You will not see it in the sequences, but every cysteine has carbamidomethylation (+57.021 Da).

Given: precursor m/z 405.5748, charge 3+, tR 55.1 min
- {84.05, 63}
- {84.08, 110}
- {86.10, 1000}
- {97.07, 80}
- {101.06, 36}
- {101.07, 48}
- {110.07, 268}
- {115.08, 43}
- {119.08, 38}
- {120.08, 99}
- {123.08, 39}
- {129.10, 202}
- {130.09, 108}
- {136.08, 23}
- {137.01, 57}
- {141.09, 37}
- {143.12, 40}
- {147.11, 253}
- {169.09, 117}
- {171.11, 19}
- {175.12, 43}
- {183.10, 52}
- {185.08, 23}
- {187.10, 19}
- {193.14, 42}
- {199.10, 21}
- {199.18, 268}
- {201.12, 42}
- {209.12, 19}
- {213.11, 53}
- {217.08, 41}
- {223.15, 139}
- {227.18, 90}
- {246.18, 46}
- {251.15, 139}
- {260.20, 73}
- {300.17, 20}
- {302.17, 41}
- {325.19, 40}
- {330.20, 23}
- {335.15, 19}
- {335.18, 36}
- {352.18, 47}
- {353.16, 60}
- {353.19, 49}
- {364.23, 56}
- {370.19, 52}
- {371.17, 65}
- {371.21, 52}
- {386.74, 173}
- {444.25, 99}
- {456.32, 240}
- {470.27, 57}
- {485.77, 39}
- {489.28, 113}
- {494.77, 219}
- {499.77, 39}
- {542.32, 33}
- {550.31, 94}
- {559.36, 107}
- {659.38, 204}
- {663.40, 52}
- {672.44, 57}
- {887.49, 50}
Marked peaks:
84.05  E-H2O immonium
84.08  K-NH3 immonium
86.10  L/I immonium
129.10  y1-H2O
130.09  y1-NH3
143.12  internal-LG-CO
147.11  y1
171.11  internal-LG
199.18  a2
217.08  internal-TN[Deamidated]
227.18  b2
330.20  y6^2
386.74  y7^2
444.25  y8^2
485.77  y9-H2O^2
489.28  y4
494.77  y9^2
542.32  y10-H2O^2
659.38  y6
887.49  y8
Best match: LLTN[Deamidated]LGLGERK
Confidence in the match: confident, 99%
Next best: none found
PTMs: deamidation on N4
Molecular formula: C53H95N15O17
Theoretical neutral mass: 1213.7030 Da
Explained intensity: 53%
Protein's organism: Homo sapiens
Order not fixed by the main ion series: G6-L7, G8-R10

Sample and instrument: Species sampled: Homo sapiens. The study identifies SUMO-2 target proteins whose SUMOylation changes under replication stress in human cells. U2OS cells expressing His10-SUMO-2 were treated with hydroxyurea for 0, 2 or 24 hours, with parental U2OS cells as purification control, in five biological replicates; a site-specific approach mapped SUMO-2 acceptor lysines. Recorded for this sample: strain: U2OS; treatment: hydroxyurea; time: 2 h; extract: His10-SUMO-2 conjugate purification (denaturing). The proteins were cleaved with trypsin. Fragmentation mode: HCD.